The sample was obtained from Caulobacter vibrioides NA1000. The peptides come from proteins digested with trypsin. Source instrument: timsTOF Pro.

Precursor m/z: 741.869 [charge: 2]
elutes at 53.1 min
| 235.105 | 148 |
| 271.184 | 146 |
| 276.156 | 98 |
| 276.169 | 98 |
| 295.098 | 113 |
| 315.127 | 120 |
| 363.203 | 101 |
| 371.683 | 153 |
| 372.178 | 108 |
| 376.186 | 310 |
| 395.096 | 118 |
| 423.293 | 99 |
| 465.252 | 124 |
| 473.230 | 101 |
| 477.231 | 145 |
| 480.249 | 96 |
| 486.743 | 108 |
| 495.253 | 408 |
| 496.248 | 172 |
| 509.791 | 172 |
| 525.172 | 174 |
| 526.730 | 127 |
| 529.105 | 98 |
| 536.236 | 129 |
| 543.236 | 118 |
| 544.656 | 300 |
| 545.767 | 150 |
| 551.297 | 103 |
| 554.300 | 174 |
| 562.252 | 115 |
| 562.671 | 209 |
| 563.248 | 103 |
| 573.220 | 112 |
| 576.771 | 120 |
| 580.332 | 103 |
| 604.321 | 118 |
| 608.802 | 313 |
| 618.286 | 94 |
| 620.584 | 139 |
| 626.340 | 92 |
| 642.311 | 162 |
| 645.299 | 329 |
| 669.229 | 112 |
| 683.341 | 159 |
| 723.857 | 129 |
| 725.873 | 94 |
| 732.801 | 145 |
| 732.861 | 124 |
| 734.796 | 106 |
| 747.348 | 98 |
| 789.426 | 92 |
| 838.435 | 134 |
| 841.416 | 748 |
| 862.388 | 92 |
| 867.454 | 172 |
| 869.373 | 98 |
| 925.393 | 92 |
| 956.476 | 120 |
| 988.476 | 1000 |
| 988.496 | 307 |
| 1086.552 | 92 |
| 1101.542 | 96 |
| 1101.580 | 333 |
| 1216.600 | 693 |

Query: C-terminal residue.
T, that is, threonine.

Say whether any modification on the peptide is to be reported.
Yes. Modification(s): carbamidomethylation on C5.

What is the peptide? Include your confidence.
{"KLGDC[+57.0215]APVFLDFT": "99%"}

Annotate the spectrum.
371.683 b7^2, 376.186 internal FLD, 477.231 y4-H2O, 495.253 y4, 551.297 b10^2, 608.802 b11^2, 642.311 y5, 645.299 b6, 732.861 p-H2O^2, 838.435 y7, 841.416 b8, 988.496 b9, 1101.580 b10, 1216.600 b11